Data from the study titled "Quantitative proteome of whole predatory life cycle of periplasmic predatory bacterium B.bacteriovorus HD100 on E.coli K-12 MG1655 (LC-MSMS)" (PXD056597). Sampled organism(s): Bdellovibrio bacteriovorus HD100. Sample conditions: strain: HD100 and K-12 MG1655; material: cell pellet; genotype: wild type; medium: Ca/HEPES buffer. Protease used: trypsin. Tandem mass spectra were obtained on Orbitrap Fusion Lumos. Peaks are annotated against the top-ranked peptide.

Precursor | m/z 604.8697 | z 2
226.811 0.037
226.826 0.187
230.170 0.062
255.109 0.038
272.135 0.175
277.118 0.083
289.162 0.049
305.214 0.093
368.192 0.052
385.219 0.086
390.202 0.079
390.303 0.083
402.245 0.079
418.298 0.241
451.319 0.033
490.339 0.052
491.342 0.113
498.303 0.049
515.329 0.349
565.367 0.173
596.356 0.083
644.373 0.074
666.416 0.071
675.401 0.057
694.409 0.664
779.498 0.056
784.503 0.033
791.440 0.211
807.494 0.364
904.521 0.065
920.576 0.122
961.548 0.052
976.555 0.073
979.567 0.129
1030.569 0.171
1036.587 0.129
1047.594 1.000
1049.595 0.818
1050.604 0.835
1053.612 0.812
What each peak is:
289.162	y2
402.245	y3
515.329	y4
644.373	y5
791.440	y6
418.298	b1
565.367	b2
694.409	b3
807.494	b4
920.576	b5
272.135	y2-NH3
385.219	y3-NH3
498.303	y4-NH3
390.303	a1
666.416	a3
779.498	a4
596.356	prec-NH3++
390.202	int. FEI
305.214	intact tag
Suggested sequence: [+304.2071]-LFEILNR
Conf.: 98%
Close rivals: none close
Mass error: -0.1 ppm
Share of listed intensity explained: 39%
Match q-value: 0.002
From protein: Cyclic nucleotide-binding domain-containing protein (Bd3374, Q6MI06)
Measured neutral mass: 1207.725 Da